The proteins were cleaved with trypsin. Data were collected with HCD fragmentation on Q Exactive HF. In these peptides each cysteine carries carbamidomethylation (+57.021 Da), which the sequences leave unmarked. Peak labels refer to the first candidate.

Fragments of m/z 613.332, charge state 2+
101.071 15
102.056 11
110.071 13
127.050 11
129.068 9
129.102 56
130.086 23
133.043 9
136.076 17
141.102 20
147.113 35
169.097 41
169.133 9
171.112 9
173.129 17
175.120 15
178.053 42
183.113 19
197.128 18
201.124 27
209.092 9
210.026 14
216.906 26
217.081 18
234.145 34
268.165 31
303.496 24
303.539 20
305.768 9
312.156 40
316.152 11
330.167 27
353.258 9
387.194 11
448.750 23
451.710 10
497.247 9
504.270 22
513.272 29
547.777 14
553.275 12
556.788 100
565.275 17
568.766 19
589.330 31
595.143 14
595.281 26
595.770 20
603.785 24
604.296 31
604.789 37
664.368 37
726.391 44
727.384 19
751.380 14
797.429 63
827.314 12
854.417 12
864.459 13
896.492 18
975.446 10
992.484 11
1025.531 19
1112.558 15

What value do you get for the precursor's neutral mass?
The expression (m/z − 1.00728) × 2 evaluates to 1224.649 Da.

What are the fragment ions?
y1 +K = 147.113 | y2 +S = 234.145 | y5 +NIQ = 589.330 | y6 +H = 726.391 | y7 +A = 797.429 | y8 +V = 896.492 | y8^2 = 448.750 | y9 +E = 1025.531 | y9^2 = 513.272 | y10 +S = 1112.558 | y10^2 = 556.788 | b2 +IS = 201.124 | b3 +E = 330.167 | b7 = 751.380 | b8 +I = 864.459 | y1-18 = 129.102 | y1-17 = 130.086 | y9-18^2 = 504.270 | y10-18^2 = 547.777 | b2-18 = 183.113 | b3-18 = 312.156 | a2 = 173.129 | internal VA = 171.112 | internal SE = 217.081 | internal SEV = 316.152 | immonium Q = 101.071 | immonium E = 102.056 | immonium H = 110.071

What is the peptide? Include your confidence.
* ISEVAHNIQSK (99%)

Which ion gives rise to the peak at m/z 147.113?
Ion: y1. m/z: 147.113. Corresponds to the last residue (K), charge 1+.

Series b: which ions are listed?
b2, b3, b7 and b8.

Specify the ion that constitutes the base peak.
m/z 556.788 is identified as y10^2, representing the last 10 residues (SEVAHNIQSK), charge 2+.